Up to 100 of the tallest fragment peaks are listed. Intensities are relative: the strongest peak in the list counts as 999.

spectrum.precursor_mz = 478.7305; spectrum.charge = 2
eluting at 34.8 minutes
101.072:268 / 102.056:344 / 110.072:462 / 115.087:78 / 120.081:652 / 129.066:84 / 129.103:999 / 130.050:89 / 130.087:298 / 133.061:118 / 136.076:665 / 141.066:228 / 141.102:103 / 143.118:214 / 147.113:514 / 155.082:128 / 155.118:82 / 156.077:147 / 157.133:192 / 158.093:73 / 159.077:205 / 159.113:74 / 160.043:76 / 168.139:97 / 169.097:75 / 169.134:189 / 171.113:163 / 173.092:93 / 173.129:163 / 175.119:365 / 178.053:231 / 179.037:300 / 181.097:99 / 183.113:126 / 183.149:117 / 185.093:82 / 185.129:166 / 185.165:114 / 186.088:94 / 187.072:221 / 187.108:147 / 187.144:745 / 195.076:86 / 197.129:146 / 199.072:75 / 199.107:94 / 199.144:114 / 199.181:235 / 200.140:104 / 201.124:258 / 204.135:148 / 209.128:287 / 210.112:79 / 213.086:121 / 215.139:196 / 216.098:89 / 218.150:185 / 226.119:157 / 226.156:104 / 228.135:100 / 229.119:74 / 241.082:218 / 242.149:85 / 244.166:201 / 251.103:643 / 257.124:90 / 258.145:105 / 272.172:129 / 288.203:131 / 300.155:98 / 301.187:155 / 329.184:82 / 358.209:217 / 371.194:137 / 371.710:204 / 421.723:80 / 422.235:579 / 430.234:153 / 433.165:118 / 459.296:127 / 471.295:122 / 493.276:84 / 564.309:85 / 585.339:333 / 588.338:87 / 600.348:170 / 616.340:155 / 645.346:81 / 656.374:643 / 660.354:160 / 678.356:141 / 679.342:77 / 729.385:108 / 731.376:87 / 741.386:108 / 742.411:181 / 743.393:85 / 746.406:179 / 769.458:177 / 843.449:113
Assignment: DYNAAFQK
Estimated probability: 98%
Other possibilities: nothing close
PTMs: none
Theoretical neutral mass: 955.4399 Da
Precursor error: +6.8 ppm
Backbone bonds with an ion: 5 of 7
Peak assignments: 101.072 = Imm-Q; 120.081 = Imm-F; 129.103 = y1-H2O; 130.087 = y1-NH3; 136.076 = Imm-Y; 147.113 = y1; 251.103 = a2; 258.145 = y2-NH3; 422.235 = y3; 493.276 = y4; 564.309 = y5; 678.356 = y6

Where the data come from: The digest was prepared with trypsin. Instrument = Q Exactive; fragmentation = HCD.